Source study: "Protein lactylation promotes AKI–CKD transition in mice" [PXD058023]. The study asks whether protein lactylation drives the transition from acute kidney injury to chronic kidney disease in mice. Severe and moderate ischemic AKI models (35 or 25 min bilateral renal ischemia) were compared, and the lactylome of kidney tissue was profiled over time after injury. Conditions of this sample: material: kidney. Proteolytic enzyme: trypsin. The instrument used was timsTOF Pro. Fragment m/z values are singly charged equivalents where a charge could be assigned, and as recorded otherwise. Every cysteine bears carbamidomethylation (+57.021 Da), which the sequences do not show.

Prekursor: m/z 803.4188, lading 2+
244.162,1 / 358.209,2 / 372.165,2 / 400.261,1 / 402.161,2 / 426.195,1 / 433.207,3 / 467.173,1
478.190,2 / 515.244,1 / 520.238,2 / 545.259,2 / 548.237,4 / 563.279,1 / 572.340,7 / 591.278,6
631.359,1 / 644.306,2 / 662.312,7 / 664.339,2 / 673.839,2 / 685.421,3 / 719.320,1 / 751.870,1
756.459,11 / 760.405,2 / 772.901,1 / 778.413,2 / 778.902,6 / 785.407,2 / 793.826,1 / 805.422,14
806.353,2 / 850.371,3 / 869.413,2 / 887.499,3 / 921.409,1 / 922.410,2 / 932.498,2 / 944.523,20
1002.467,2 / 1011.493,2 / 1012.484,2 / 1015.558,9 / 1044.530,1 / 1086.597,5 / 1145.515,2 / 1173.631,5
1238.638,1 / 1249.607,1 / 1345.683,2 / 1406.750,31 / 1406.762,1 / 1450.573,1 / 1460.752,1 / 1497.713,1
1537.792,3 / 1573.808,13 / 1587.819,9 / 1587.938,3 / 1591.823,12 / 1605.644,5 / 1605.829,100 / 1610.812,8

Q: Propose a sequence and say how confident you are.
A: FLGDSAAGMAIK(+86.04)NPK, 90%

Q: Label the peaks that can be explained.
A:
244.162,y2
358.209,y3
433.207,b4
520.238,b5
563.279,a6
572.340,y4
591.278,b6
644.306,b7-H2O
662.312,b7
664.339,y13-H2O²⁺
685.421,y5
756.459,y6
850.371,b9
887.499,y7
921.409,b10
922.410,b10 13C
944.523,y8
1015.558,y9
1086.597,y10
1173.631,y11
1345.683,y13
1605.829,p